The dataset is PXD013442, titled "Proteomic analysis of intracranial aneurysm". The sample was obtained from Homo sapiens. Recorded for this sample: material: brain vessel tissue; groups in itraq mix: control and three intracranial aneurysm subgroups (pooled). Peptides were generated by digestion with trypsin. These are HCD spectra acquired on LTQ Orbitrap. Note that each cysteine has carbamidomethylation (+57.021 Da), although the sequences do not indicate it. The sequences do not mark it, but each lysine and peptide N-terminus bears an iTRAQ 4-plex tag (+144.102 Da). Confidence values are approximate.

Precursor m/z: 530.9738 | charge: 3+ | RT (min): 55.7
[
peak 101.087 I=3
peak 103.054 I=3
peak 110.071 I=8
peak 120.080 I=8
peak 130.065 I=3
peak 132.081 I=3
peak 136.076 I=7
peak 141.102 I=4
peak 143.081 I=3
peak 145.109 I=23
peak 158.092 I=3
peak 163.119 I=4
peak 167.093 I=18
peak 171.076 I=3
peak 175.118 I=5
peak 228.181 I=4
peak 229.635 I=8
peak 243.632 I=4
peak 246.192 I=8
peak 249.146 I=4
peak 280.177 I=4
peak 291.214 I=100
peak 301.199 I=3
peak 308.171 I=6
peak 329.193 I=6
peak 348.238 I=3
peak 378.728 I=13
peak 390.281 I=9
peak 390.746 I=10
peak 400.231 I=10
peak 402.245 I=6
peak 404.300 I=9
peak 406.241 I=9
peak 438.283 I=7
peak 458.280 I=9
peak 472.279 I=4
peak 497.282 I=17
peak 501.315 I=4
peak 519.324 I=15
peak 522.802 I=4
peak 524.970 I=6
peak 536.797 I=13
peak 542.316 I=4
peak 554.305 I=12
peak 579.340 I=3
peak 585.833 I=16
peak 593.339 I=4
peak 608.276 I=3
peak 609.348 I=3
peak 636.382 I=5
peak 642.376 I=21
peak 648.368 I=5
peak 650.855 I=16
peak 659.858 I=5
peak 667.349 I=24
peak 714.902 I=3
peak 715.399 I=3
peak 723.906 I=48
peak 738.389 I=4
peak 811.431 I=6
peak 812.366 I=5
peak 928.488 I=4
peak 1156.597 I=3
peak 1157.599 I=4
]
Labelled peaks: y1 (291.214), y2 (406.241), y3 (519.324), y4 (648.368), y5 (811.431), y6++ (542.316), y7++ (585.833), y8++ (642.376), b1 (308.171), b4++ (390.746), b5++ (472.279), b6++ (536.797), b7++ (593.339), b8++ (650.855), y3-H2O (501.315), a1 (280.177), p-H2O+++ (524.970), int(ISKY) (636.382), imm Y (136.076), cleaved tag (145.109)
Peptide call: YISKYELDK
Confidence: 0.99
Modified residues: only the fixed ones | Elemental formula: C66[13C]9H119N14[15N]3O20 | Order not fixed by the main ion series: none